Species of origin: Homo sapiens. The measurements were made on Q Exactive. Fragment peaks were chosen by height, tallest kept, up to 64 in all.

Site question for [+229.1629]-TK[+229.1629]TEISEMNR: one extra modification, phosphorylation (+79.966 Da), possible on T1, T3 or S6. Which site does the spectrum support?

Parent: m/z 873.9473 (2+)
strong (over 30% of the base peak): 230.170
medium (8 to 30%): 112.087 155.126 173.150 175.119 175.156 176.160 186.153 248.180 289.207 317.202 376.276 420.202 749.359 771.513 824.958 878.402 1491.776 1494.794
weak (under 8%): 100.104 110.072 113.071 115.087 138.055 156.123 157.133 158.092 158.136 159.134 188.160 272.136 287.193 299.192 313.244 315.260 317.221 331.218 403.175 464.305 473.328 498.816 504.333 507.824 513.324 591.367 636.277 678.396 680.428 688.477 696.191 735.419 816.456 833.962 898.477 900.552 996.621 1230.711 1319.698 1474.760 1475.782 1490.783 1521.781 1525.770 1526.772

T3 is the modified position, so the peptide reads [+229.1629]-TK[+229.1629]T[+79.9663]EISEMNR. On the basis of b1 at 331.218 and b2 at 688.477, the site that fits is T3, not T1. y5 at 636.277, y6 at 749.359 and y7 at 878.402 can be matched with the modification on T3, but not with it on S6.

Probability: 99%
Annotation: 175.119: y1, 420.202: y3, 636.277: y5, 749.359: y6, 878.402: y7, 331.218: b1, 688.477: b2, 158.092: y1-17, 272.136: y2-17, 403.175: y3-17, 771.513: b3-98, 900.552: b4-98, 824.958: p-98^2, 112.087: R-17 immonium, 230.170: intact tag